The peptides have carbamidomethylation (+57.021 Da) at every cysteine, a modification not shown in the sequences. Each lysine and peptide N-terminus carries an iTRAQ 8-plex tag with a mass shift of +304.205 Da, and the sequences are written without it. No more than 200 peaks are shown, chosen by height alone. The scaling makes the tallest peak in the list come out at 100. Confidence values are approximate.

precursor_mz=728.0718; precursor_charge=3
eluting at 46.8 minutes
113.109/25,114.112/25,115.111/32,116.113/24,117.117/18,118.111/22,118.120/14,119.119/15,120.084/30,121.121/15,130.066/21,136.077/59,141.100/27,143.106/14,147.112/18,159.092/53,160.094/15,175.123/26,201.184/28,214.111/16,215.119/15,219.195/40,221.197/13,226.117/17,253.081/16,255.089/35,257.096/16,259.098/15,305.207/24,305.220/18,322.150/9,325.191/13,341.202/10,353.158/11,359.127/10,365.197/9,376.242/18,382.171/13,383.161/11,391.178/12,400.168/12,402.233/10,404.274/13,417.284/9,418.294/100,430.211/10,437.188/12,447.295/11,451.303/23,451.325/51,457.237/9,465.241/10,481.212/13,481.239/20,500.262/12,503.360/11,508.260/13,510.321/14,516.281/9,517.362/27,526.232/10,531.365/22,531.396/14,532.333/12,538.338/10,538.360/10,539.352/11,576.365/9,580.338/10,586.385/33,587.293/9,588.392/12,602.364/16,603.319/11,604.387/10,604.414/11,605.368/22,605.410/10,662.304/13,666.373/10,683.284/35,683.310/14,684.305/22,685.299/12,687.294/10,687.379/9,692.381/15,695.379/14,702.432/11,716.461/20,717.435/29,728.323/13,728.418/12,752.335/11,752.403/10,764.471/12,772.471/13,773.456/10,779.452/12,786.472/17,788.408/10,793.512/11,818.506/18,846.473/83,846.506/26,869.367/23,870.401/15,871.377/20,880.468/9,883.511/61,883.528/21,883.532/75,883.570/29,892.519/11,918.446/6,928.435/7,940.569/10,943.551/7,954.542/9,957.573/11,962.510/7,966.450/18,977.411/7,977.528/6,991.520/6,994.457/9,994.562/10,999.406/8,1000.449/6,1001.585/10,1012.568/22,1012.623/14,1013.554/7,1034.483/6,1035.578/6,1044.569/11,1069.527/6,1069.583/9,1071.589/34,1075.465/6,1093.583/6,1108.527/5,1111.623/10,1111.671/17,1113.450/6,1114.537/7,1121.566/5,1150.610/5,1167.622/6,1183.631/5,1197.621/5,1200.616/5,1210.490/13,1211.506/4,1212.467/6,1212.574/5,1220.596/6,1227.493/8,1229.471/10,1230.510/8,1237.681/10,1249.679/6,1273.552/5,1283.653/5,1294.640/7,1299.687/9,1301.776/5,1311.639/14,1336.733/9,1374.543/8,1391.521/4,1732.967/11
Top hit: ILGEEPQVEPALNSILR (99%)
Mods: only the fixed ones
Chemical formula: C90[13C]7H164N25[15N]O30
Calculated mass: 2181.2312 Da
Bond coverage: 10 of 16
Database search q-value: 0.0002
Order not shown by the fragments: P6-Q7, A11-L12, N13-R17
Peaks accounted for:
113.109	reporter
114.112	reporter
115.111	reporter
116.113	reporter
117.117	reporter
118.111	reporter
118.120	reporter
119.119	reporter
121.121	reporter
418.294	b1
531.365	b2
588.392	b3
602.364	y5
717.435	b4
786.472	y7
846.473	b5
883.532	y8
994.562	y9-H2O
1012.568	y9
1071.589	b7
1111.623	y10
1299.687	b9
1336.733	y12

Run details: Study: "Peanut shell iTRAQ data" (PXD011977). Derived from Arachis hypogaea. The sample: run type: fraction series; material: shell; extract: high-pH reversed-phase peptide fraction; itraq channels: mixed treatment conditions. Digestion protease: trypsin. Recorded on TripleTOF 5600.